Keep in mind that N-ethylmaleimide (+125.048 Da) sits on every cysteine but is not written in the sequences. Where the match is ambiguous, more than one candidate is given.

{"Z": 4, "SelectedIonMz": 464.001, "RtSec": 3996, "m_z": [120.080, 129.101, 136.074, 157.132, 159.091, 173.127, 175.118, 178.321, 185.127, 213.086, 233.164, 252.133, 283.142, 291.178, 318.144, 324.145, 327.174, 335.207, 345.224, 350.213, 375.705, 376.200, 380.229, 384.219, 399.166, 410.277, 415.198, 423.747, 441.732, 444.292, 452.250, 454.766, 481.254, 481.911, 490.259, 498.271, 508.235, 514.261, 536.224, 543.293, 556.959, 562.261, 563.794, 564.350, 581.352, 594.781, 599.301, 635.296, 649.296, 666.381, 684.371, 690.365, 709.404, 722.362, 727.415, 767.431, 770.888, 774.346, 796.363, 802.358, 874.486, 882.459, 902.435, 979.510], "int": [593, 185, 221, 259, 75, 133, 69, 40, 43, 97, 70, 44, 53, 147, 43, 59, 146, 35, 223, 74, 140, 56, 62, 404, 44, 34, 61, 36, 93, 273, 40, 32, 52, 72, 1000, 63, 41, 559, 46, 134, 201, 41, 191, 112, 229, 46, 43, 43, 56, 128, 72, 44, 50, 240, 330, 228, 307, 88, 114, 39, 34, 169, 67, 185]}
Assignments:
175.118,y1+
345.224,y3+
444.292,y4+
581.352,y5+
291.178,y5++
767.431,y6+
384.219,y6++
882.459,y7+
441.732,y7++
979.510,y8+
490.259,y8++
327.174,y8+++
563.794,y9++
376.200,y9+++
722.362,y12++
481.911,y12+++
770.888,y13++
514.261,y13+++
556.959,y14+++
185.127,b2+
410.277,b4+
564.350,b6+
727.415,b7+
874.486,b8+
375.705,y6-NH3++
481.254,y8-H2O++
709.404,b7-H2O+
157.132,a2+
213.086,int PD
252.133,int PPG
318.144,int PGY
324.145,int WH
380.229,int KPPG
399.166,int PDW
415.198,int PPGY
536.224,int PDWH
635.296,int PDWHV
120.080,imm(F)
136.074,imm(Y)
159.091,imm(W)
Suggested sequence: ALKPPGYFPDWHVGIR
Probability correct: 0.99
Alternatives: none
Modifications: none
Calculated monoisotopic mass: 1851.9784 Da
Order not shown by the fragments: A1-L2, P5-G6, G14-I15

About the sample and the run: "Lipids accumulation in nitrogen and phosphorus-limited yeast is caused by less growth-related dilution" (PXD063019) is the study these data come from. The study covers Yarrowia lipolytica and Rhodotorula toruloides. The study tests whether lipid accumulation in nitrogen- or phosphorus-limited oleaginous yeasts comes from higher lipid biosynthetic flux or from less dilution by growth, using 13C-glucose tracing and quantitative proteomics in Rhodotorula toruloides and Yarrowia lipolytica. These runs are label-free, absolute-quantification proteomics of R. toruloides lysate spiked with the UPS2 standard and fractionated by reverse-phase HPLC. Recorded for this sample: strain: IFO0880; material: cells; method: label-free data-dependent acquisition, Orbitrap Fusion Lumos. The protease used was trypsin. Precursor fragmentation: HCD.